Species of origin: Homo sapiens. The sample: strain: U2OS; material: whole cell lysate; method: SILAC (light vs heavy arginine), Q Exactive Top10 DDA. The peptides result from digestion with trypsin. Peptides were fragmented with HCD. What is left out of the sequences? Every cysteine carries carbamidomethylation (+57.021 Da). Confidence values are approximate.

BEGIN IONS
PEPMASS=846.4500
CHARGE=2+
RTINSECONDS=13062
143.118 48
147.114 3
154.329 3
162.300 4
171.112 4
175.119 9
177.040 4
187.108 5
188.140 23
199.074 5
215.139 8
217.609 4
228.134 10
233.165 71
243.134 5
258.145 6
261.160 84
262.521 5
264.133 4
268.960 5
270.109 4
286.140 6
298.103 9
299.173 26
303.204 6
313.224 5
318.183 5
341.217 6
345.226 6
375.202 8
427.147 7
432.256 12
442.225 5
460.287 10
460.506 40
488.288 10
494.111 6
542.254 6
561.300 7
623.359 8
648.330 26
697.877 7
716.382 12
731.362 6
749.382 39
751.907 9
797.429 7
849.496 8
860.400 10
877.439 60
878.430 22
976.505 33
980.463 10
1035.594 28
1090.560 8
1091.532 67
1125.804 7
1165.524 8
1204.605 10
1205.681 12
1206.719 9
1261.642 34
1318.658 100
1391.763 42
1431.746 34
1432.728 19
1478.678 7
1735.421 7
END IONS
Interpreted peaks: 1318.658: y13, 261.160: b2, 233.165: a2, 1091.532: y10, 877.439: y8, 143.118: IG-CO internal, 749.382: y7, 1431.746: y14, 1261.642: y12, 976.505: y9, 648.330: y6, 716.382: y14++, 432.256: y4, 228.134: VQ internal, 488.288: b5, 175.119: y1, 375.202: FIGG internal, 561.300: y5, 258.145: SGL internal, 345.226: y3, 286.140: GLN[Deamidated] internal, 731.362: y7-H2O, 341.217: IGGL internal, 318.183: FIG internal, 171.112: IG internal
Match: LFIGGLN[Deamidated]VQTSESGLR
Reliability: 99%
Elemental formula: C74H122N20O25
Mass error: -2.1 ppm
Share of listed intensity explained: 61%
Backbone bonds with an ion: 13 of 15
Source protein: Heterogeneous nuclear ribonucleoprotein A0 (HNRNPA0, Q13151)
Residues: 9-24
Organism: Homo sapiens
Observed mass: 1690.885 Da
Order not fixed by the main ion series: L1-F2, G14-L15